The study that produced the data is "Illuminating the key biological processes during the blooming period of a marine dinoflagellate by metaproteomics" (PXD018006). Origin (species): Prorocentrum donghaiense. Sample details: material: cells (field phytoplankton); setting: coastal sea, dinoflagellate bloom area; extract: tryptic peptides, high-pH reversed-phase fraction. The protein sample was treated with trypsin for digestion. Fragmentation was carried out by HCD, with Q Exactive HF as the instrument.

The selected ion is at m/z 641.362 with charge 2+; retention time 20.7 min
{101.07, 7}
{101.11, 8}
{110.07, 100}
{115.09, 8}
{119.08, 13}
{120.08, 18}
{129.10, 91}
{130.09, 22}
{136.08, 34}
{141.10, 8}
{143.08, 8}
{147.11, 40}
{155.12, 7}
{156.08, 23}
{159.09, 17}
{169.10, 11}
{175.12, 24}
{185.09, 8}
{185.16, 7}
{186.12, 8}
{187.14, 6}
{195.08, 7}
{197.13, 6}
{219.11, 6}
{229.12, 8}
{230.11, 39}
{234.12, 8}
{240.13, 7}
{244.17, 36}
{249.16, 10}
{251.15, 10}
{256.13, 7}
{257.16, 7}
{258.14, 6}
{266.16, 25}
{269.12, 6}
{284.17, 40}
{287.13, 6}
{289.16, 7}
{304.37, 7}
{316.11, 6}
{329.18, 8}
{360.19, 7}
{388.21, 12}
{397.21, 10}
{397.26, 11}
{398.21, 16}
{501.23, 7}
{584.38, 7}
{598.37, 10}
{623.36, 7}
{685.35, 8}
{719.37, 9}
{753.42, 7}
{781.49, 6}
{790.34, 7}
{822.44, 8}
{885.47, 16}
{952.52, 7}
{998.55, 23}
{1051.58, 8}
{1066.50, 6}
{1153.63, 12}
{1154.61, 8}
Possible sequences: {"KGAEDAITVLHK": "99%"}
Calculated monoisotopic mass: 1280.7089 Da
Intensity explained: 48%
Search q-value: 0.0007
Observed mass: 1280.709 Da
Assignments:
mz,ion
110.07,immonium H
129.10,y1-18
284.17,y2
147.11,y1
266.16,y2-18
998.55,b10
130.09,y1-17
885.47,b9
1153.63,y11
169.10,b2-17
397.26,y3
685.35,b7
186.12,b2
101.11,a1
257.16,b3
240.13,b3-17
501.23,b5
316.11,int AED
781.49,y7